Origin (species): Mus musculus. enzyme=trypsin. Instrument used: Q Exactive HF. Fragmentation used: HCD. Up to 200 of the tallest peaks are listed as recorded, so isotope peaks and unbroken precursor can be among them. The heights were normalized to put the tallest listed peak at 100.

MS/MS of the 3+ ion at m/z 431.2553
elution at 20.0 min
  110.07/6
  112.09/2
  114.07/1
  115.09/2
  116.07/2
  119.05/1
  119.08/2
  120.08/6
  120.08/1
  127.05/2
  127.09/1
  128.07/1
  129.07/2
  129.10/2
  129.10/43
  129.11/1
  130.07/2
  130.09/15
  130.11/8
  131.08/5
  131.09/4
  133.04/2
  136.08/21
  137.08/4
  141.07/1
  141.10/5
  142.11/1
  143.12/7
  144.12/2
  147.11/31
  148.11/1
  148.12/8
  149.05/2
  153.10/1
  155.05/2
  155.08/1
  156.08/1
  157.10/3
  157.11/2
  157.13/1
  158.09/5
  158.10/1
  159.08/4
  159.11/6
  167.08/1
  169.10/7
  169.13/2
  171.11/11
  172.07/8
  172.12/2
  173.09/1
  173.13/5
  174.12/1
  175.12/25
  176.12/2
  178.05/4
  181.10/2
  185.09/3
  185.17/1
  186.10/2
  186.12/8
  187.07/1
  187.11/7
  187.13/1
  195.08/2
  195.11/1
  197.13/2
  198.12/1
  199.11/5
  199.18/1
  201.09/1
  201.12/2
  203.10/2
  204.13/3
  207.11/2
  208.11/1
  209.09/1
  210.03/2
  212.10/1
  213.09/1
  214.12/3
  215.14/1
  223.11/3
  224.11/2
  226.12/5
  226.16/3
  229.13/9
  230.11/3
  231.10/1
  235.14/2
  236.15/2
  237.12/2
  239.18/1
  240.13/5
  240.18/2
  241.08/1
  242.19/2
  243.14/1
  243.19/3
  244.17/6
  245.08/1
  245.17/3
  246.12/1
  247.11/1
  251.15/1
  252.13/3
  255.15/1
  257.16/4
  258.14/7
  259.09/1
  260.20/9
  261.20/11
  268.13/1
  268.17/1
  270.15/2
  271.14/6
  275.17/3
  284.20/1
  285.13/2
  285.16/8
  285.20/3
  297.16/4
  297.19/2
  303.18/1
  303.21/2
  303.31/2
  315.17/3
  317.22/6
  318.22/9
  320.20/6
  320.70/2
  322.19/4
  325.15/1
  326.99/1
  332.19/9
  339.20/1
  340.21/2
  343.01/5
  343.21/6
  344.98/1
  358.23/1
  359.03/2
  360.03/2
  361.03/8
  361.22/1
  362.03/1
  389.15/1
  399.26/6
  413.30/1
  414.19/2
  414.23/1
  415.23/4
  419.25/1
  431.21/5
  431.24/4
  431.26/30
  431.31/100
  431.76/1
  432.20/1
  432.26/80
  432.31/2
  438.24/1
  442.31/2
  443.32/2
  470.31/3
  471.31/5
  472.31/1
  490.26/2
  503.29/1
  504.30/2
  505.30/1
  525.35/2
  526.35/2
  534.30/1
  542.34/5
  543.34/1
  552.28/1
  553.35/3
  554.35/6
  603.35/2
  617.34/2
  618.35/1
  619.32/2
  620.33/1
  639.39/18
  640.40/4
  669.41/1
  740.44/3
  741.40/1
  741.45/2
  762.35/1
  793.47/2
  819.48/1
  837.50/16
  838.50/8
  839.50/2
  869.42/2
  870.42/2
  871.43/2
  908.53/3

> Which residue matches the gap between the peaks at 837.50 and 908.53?
Delta = 71.03; match: alanine (A) (residue mass 71.04).

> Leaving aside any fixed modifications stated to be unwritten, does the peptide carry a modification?
Nope.

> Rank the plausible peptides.
LGNVAPTPAKPAR (prob. 0.99)

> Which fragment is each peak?
- immonium R-NH3, 112.09
- a2, 143.12
- a2 iso1, 144.12
- b2-H2O, 153.10
- y1-H2O, 157.11
- y1-NH3, 158.09
- b2, 171.11
- b2 iso1, 172.12
- y1, 175.12
- y1 iso1, 176.12
- y2-NH3, 229.13
- internal APT-H2O, 252.13
- a3, 257.16
- b3-NH3, 268.13
- internal VAP, 268.17
- internal APT, 270.15
- internal GNV, 271.14
- b3, 285.16
- internal PAK, 297.19
- y6 2+, 320.20
- y6 2+ iso1, 320.70
- y3, 343.21
- y8 2+, 419.25
- b5-NH3, 438.24
- y4, 471.31
- b6-H2O, 534.30
- y5, 542.34
- y5 iso1, 543.34
- y6, 639.39
- y6 iso1, 640.40
- y7, 740.44
- y7 iso1, 741.45
- y8-H2O, 819.48
- y8, 837.50
- y8 iso1, 838.50
- y8 iso2, 839.50
- y9, 908.53

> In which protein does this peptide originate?
Treacle protein (Tcof1, O08784), residues 242 to 254.

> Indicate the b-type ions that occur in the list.
b2 and b3.